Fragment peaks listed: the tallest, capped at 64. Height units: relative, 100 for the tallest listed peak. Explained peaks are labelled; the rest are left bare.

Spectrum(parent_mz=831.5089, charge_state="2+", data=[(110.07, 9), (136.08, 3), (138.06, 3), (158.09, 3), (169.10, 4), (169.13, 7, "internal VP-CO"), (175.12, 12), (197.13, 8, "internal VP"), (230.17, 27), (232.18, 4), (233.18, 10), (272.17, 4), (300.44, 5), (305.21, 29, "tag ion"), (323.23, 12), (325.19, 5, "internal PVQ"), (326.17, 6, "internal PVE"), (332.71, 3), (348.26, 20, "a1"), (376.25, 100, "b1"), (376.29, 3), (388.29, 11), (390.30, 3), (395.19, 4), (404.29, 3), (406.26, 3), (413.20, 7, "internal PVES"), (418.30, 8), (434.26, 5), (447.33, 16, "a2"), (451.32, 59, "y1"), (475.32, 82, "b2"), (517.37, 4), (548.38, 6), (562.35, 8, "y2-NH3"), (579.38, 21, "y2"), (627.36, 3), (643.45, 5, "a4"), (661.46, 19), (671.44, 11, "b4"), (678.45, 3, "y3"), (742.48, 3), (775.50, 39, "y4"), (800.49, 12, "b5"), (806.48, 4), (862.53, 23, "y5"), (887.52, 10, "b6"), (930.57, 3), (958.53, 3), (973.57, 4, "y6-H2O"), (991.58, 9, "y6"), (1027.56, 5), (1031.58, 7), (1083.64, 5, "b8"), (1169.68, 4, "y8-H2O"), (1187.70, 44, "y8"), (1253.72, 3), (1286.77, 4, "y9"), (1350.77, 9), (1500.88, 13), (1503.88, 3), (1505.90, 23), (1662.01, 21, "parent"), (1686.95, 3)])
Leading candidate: (+304.21)-AVPVESPVQK(+304.21)
Chance of being right: 0.99
Mods: a TMTpro tag on the N-terminus and a TMTpro tag on K10; Bonds covered: 8 of 9; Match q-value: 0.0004; From protein: Adenosine 3'-phospho 5'-phosphosulfate transporter 1 (SLC35B2, Q8TB61); Organism: Homo sapiens; Neutral mass: 1661.003 Da; Stretches of unproven order: P3-V4

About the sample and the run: Sampled organism(s): Homo sapiens. Proteolysis: trypsin. Data were collected on Q Exactive HF-X. Charge deconvolution was applied to those fragments whose charge was readable.